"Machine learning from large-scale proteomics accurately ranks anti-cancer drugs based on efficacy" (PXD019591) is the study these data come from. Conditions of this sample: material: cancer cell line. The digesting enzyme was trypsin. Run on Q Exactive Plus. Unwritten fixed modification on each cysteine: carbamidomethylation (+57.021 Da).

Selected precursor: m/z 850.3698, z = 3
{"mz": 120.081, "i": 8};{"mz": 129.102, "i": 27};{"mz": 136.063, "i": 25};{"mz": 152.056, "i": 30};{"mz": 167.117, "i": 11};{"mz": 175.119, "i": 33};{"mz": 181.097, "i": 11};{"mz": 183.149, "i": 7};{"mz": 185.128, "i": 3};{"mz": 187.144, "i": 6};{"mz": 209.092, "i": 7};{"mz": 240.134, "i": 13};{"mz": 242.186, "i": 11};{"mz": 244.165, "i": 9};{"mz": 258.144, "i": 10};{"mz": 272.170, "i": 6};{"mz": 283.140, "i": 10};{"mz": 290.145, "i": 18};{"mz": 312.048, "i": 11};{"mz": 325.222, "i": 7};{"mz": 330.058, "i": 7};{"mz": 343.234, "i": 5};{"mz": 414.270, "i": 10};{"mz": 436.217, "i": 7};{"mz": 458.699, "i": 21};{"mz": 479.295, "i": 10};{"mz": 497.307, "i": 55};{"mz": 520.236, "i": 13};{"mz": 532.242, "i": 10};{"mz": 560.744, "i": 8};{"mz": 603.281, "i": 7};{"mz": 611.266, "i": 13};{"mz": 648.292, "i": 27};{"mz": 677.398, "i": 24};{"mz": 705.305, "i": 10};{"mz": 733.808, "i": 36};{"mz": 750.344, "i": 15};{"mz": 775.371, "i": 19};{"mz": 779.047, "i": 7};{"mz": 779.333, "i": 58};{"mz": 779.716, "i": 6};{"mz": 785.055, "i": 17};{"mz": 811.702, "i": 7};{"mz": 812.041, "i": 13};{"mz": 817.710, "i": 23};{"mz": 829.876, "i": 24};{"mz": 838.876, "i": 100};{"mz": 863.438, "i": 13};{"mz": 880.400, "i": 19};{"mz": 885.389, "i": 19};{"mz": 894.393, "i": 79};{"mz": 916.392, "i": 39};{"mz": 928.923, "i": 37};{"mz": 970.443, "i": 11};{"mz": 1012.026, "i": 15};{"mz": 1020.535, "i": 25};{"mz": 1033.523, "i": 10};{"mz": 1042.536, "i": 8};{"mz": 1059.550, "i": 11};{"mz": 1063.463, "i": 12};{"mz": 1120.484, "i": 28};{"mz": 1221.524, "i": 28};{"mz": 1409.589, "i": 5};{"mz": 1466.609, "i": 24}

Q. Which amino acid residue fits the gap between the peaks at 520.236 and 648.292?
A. The residue mass of glutamine (Q) is 128.059, which matches the gap of 128.056.

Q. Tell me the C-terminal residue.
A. Arginine [R].

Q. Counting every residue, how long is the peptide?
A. 22 amino acid residues.

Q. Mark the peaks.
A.
  120.081 imm(F)
  175.119 y1
  242.186 b2
  290.145 y2
  325.222 b3-H2O
  343.234 b3
  414.270 b4
  458.699 y7²⁺
  497.307 b5-H3PO4
  520.236 y4
  560.744 y9²⁺
  611.266 y10²⁺
  648.292 y5
  705.305 y12²⁺
  733.808 y13²⁺
  775.371 b7-H3PO4
  779.333 y6
  817.710 p-H3PO4³⁺
  829.876 y15-H2O²⁺
  838.876 y15²⁺
  880.400 y16-H3PO4²⁺
  916.392 y7
  928.923 y17-H3PO4²⁺
  1042.536 b10-H3PO4
  1063.463 y8
  1120.484 y9
  1221.524 y10
  1409.589 y12
  1466.609 y13

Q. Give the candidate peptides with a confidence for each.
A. KLTAT(+79.97)PT(+79.97)PLGGMTGFHMQTEDR - almost certain